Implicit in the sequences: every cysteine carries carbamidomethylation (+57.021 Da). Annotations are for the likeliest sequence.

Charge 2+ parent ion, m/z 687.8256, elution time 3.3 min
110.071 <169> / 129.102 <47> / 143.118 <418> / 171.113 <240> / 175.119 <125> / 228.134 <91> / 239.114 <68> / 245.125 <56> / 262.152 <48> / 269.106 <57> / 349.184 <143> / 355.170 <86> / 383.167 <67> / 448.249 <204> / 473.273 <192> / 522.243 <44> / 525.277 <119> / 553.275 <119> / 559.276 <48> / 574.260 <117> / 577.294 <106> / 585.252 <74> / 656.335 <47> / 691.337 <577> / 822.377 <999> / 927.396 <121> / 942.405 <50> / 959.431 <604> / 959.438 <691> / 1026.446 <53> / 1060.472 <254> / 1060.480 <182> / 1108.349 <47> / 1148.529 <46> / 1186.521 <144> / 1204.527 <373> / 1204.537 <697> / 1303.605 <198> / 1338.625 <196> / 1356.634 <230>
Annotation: [(175.119, "y1 +R"), (262.152, "y2 +S"), (349.184, "y3 +S"), (448.249, "y4 +V"), (577.294, "y5 +E"), (691.337, "y6 +N"), (822.377, "y7 +M"), (959.438, "y8 +H"), (1060.480, "y9 +T"), (574.260, "y10²⁺ +S"), (1204.537, "y11 +G"), (1303.605, "y12 +V"), (171.113, "b2 +AV"), (228.134, "b3 +G"), (553.275, "b6 +STH"), (927.396, "b9 +MNE"), (245.125, "y2-NH3"), (942.405, "y8-NH3"), (1186.521, "y11-H2O"), (143.118, "a2"), (525.277, "a6"), (239.114, "int(TH)"), (269.106, "int(HM)"), (383.167, "int(GSTH)"), (110.071, "immonium H")]
Plausible peptides:
1) AVGSTHMNEVSSR | 0.99
Chemical formula: C54H91N19O21S
Mass error: +0.6 ppm
Share of listed intensity explained: 71%
Bonds covered: 12 of 12
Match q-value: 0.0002
Observed mass: 1373.637 Da
Residues the ladder does not order: none

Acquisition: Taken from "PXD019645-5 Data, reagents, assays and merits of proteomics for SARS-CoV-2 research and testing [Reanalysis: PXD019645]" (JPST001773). Enzymatic digestion was performed using trypsin. The mass spectrometer was Orbitrap Fusion Lumos.